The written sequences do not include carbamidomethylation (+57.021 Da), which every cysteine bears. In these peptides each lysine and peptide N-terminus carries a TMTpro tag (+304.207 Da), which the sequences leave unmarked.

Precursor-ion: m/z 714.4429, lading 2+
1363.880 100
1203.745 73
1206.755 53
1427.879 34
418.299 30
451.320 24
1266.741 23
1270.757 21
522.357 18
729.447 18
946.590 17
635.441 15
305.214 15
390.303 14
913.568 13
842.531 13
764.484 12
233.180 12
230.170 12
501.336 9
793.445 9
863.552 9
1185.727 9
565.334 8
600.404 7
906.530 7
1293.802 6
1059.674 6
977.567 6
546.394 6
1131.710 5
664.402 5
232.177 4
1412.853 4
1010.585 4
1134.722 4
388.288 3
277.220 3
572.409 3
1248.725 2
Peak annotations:
- 451.320: y1
- 522.357: y2
- 635.441: y3
- 764.484: y4
- 863.552: y5
- 1010.585: y6
- 418.299: b1
- 565.334: b2
- 664.402: b3
- 793.445: b4
- 906.530: b5
- 977.567: b6
- 946.590: y6-CH4SO
- 501.336: b2-CH4SO
- 600.404: b3-CH4SO
- 729.447: b4-CH4SO
- 842.531: b5-CH4SO
- 913.568: b6-CH4SO
- 390.303: a1
- 1427.879: parent
- 305.214: intact tag
Best hit: LM[Oxidation]VELAK
ID confidence: 99%
Theoretical neutral mass: 1426.8715 Da | Precursor error: -0.2 ppm | Matched intensity: 45% | Backbone bonds with an ion: 6 of 6 | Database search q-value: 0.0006 | Source protein: T-complex protein 1 subunit epsilon (CCT5, A0A9F2N5K7) | Organism: Python bivittatus | Precursor neutral mass: 1426.871 Da | Residues whose order the peaks leave open: none

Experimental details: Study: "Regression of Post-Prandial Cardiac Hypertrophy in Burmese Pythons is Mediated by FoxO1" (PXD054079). organism=Python bivittatus. Sample conditions: material: heart ventricle tissue; mixed: pooled feeding timepoints (TMT multiplex). Proteolysis: trypsin. Mass spectrometer used: Q Exactive HF-X. The peak lists were processed by MaxQuant, which moves fragments of known charge to their 1+ m/z.